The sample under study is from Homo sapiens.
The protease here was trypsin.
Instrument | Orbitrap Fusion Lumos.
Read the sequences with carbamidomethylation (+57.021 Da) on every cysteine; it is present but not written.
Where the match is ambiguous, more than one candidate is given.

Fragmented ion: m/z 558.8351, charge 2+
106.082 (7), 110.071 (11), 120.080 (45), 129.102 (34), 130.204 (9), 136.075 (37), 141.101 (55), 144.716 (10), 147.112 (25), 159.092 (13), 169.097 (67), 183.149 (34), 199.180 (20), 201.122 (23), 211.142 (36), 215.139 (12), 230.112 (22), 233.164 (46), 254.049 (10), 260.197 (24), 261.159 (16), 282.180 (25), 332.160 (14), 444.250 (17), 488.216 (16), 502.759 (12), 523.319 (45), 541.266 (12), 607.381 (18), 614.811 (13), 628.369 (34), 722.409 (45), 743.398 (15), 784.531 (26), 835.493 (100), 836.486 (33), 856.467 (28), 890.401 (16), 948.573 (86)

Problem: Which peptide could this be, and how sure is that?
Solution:
- APLLDFSILK (confidence 0.99)

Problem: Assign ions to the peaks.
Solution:
120.080,imm(F)
129.102,y1-H2O
141.101,a2
147.112,y1
169.097,b2
183.149,int. PL-CO
201.122,int. SI
211.142,int. PL
260.197,y2
282.180,b3
523.319,y9 2+
607.381,y5
722.409,y6
835.493,y7
948.573,y8